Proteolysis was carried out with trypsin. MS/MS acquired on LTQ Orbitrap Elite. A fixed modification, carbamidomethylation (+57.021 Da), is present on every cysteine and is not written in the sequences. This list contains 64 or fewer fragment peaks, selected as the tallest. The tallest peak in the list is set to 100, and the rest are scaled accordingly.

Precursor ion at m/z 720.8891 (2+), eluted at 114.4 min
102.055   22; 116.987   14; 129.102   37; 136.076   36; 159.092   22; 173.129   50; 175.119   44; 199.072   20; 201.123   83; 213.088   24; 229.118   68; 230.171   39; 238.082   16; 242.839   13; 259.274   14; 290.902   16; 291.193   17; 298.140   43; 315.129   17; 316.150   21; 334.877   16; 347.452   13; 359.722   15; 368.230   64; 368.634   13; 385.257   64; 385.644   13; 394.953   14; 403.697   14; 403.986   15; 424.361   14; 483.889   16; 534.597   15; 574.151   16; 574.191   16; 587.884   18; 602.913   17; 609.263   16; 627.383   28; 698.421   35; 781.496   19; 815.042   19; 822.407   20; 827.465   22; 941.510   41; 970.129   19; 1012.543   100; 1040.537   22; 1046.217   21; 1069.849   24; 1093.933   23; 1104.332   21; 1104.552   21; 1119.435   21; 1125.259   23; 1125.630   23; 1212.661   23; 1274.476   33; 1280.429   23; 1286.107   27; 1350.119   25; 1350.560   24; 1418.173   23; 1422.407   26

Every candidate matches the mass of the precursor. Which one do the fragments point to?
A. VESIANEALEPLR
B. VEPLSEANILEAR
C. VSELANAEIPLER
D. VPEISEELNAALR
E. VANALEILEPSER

VESIANEALEPLR, labeled A. Count the b and y ions that match: 11 for A, 3 for B, 7 for C, 1 for D and 1 for E.

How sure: secure
Matched peaks: 175.12: y1, 385.26: y3, 627.38: y5, 698.42: y6, 827.47: y7, 941.51: y8, 1012.54: y9, 1125.63: y10, 1212.66: y11, 229.12: b2, 316.15: b3, 368.23: y3-NH3, 298.14: b3-H2O, 201.12: a2, 315.13: int ANE, 102.06: imm E